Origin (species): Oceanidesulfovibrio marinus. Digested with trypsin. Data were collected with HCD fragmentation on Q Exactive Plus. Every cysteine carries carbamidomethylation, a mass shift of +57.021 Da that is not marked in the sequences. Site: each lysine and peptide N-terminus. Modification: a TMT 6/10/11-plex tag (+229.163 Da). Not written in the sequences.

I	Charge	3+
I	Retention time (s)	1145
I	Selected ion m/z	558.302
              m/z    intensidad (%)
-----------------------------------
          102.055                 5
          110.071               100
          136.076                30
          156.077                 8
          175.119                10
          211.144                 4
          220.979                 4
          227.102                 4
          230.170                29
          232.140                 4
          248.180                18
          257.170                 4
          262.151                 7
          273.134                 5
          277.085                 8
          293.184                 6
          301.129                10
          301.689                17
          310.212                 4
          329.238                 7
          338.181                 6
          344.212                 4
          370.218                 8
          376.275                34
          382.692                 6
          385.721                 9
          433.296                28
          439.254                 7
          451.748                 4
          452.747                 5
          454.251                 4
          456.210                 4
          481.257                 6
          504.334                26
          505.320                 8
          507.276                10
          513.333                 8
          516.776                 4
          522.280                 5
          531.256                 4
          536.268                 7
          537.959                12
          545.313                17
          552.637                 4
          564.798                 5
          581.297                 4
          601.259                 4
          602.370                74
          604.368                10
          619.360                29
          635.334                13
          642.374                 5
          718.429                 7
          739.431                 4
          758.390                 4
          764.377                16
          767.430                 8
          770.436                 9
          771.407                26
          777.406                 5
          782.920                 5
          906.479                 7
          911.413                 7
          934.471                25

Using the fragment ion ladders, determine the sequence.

Since the precursor at m/z 558.302 has charge 3+, its neutral mass is 1671.884 Da.

In the y series, reading runs from the C-terminus and begins at water plus a proton (19.018):
y1 376.275: +357.257 = K(+229.16)
y2 505.320: +129.045 = E
y3 602.370: +97.050 = P
y4 739.431: +137.061 = H
From the end of the y ladder to the whole peptide (MH+): 933.46 = an open gap

Reading the b ions from the N-terminus, with a proton (1.007) as the start:
b1 329.238: +328.231 = V with the terminal +229.16
b3 545.313: +216.075 = possibly D + T, or E + S
b5 771.407: +226.094 = possibly E + P
b6 934.471: +163.064 = Y

From these steps alone: V<gap 216.075><gap 226.094>YHPEK.

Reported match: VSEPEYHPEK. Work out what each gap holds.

216.075: SE, 216.075 by calculation
226.094: PE, 226.095 by calculation
Total: 1671.887 Da calculated, 1671.884 Da from the precursor.

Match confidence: 0.99
Labelled peaks: 376.275 -> y1 +K | 505.320 -> y2 +E | 602.370 -> y3 +P | 301.689 -> y3++ | 739.431 -> y4 +H | 370.218 -> y4++ | 451.748 -> y5++ +Y | 564.798 -> y7++ +PE | 329.238 -> b1 +V | 545.313 -> b3 +SE | 771.407 -> b5 +PE | 934.471 -> b6 +Y | 536.268 -> b7++ +H | 906.479 -> a6 | 227.102 -> EP internal | 273.134 -> YH-CO internal | 301.129 -> YH internal | 102.055 -> imm E | 110.071 -> imm H | 136.076 -> imm Y | 230.170 -> tag ion